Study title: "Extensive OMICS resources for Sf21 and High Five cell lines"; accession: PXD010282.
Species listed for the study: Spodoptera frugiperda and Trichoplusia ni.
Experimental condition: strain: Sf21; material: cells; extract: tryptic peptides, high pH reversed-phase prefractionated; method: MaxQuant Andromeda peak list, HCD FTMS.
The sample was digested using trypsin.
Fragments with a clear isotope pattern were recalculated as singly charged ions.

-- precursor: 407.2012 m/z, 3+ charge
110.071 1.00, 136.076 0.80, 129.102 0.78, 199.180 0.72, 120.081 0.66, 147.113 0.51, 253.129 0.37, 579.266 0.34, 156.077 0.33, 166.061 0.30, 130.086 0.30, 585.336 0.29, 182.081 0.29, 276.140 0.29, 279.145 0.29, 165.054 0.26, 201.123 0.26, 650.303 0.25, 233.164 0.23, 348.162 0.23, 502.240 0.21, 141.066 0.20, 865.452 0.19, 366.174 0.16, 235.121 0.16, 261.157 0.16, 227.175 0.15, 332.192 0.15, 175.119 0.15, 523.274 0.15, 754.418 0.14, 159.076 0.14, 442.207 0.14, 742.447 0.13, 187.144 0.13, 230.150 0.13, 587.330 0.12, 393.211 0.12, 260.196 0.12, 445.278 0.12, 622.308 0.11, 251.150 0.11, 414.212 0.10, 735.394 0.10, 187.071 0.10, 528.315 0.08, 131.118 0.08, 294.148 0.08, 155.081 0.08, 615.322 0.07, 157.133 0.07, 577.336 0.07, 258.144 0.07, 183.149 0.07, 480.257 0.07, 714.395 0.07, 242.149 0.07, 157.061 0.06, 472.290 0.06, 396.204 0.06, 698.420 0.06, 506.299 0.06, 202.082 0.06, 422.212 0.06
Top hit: (+27.99)-HLYHALYM(+15.99)K
Confidence in the match: 85%
PTMs: formylation on the N-terminus and oxidation on M8; Elemental formula: C57H82N14O14S; Monoisotopic mass: 1218.5856 Da; Mass error: -3.1 ppm; Matched intensity: 42%; Bond coverage: 7 of 8; Order not fixed by the main ion series: L6-Y7
Annotation: immonium H at 110.071, y1-H2O+ at 129.102, y1-NH3+ at 130.086, immonium Y at 136.076, y1+ at 147.113, b1+ at 166.061, y2-CH4SO+ at 230.150, a2+ at 251.150, b2+ at 279.145, y2+ at 294.148, y3-CH4SO+ at 393.211, a3+ at 414.212, b3+ at 442.207, y4-CH4SO+ at 506.299, y5-CH4SO+ at 577.336, b4+ at 579.266, a5+ at 622.308, b5+ at 650.303, y6-CH4SO+ at 714.395